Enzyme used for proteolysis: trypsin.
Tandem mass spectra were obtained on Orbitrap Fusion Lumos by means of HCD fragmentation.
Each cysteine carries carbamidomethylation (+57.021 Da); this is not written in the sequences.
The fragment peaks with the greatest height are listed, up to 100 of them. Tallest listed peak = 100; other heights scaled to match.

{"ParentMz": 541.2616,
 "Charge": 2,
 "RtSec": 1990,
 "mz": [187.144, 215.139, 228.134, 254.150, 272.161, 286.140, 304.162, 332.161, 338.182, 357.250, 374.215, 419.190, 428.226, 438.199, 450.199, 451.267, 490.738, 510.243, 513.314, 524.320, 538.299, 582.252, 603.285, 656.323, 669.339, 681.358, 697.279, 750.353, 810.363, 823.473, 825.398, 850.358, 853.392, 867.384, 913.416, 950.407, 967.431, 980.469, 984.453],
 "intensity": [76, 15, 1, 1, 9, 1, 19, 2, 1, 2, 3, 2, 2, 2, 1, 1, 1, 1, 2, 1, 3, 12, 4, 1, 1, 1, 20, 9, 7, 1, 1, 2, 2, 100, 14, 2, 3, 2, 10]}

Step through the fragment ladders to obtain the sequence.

The precursor at m/z 541.2616 with charge 2+ has a neutral mass of 1080.509 Da.

y series read C-terminus first; origin at water plus a proton (19.018):
y2 304.162: +285.144 = a gap that may be E + R, or V + W (this step gives no order)
y3 419.190: +115.028 = D
y4 582.252: +163.062 = Y
y5 697.279: +115.027 = D
y6 810.363: +113.084 = L/I
y7 867.384: +57.021 = G
y8 980.469: +113.085 = L/I
Intact peptide (MH+) less the final y ion: 101.05 = T

The b series is read from the N-terminus and starts from a proton (1.007):
b2 215.139: +214.132 = a gap that may be L/I + T (this step gives no order)
b3 272.161: +57.022 = G

What the steps support is TLGLDYD{285.144}; they leave the rest open. L is written for L/I.

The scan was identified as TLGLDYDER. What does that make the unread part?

Gap 285.144 -> ER (285.144)
The whole peptide comes to 1080.509 Da, against 1080.509 measured.

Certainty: 99%
Assigned peaks: 867.384 is y7, 187.144 is a2, 697.279 is y5, 304.162 is y2, 215.139 is b2, 582.252 is y4, 272.161 is b3, 810.363 is y6, 980.469 is y8, 419.190 is y3, 850.358 is y7-NH3, 286.140 is GLD internal, 254.150 is b3-H2O, 490.738 is y8++